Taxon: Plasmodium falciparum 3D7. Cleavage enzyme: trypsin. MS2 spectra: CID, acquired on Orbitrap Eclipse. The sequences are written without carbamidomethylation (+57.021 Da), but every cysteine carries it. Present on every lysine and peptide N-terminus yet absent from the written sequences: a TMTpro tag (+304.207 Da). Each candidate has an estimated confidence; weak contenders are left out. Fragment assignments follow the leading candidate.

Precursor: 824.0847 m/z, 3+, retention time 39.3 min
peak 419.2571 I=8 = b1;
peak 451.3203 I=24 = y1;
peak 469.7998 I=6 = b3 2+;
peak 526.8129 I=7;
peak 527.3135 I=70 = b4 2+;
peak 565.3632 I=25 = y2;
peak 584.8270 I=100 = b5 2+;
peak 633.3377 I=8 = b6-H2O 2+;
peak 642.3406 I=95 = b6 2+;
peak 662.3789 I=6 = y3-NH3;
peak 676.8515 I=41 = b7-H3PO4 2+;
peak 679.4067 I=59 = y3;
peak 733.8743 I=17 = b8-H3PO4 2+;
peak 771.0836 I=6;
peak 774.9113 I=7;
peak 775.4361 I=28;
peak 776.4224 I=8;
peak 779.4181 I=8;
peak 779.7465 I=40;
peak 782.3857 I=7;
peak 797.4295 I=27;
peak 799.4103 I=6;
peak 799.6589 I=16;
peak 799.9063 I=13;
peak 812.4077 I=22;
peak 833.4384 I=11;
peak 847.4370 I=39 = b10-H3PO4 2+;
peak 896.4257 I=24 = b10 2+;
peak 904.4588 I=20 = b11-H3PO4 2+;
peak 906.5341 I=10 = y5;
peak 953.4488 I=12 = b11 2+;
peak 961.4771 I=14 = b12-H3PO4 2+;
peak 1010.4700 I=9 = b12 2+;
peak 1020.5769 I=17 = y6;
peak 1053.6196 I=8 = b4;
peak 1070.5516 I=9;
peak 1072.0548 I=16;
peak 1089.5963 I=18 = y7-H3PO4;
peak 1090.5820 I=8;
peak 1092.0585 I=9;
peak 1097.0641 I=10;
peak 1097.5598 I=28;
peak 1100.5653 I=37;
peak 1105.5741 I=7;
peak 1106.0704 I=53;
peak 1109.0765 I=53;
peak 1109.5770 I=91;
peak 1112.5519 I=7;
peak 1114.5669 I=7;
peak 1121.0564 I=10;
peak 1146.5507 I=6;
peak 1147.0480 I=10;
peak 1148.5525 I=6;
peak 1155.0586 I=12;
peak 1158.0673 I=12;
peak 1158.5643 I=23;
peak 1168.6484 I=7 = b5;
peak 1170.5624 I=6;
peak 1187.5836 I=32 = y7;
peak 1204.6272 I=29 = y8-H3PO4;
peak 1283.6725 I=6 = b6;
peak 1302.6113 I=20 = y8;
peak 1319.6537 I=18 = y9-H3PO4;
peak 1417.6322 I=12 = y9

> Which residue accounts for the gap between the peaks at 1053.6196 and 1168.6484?
Difference 115.0288, in line with aspartate (D) (residue mass 115.0269).

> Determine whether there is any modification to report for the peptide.
Yes, it has phosphorylation on S7.

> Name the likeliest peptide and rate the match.
  NSKDDDS[Phospho]NNINNK, probability 99%

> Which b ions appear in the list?
b1, b3, b4, b5, b6, b10, b11 and b12.

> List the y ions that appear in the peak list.
y1, y2, y3, y5, y6, y7, y8 and y9.